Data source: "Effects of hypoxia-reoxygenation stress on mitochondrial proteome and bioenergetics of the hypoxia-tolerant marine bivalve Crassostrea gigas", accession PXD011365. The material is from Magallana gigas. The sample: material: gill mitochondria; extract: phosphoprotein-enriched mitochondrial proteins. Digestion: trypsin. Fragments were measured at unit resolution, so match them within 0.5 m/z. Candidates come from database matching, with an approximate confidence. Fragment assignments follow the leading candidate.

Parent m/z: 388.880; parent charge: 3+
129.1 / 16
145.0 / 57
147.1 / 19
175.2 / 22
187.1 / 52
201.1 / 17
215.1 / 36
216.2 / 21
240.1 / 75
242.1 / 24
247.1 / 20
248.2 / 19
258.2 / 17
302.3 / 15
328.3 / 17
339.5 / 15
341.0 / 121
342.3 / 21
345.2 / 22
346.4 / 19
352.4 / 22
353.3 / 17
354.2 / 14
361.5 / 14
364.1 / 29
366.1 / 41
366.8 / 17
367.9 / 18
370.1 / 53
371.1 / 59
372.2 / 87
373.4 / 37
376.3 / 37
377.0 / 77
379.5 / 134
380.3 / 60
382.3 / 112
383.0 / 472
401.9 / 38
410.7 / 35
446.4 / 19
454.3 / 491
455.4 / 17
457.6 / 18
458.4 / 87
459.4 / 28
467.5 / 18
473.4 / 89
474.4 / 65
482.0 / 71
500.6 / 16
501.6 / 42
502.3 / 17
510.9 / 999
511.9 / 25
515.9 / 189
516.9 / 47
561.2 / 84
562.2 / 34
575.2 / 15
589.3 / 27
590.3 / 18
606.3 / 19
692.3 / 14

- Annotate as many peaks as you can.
  410.7 is y7++, 454.3 is y8++ +S, 510.9 is y9++ +L, 341.0 is y9+++, 145.0 is b2+ +GS, 345.2 is b4+ +LS, 473.4 is b5+ +K, 342.3 is b7++ +PL, 240.1 is b3-H2O+, 383.0 is parent-H2O+++

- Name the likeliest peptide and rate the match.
  GSLSKPLGYDK
Certainty: 99%

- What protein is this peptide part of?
  28S ribosomal protein S22, mitochondrial (A0A8W8MUT8), residues 301 to 311; number of other genes with the same peptide: 2.

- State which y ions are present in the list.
  y7, y8 and y9.

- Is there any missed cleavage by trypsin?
  None.

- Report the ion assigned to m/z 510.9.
  m/z 510.9 = y9++; the last 9 residues (LSKPLGYDK), charge 2+.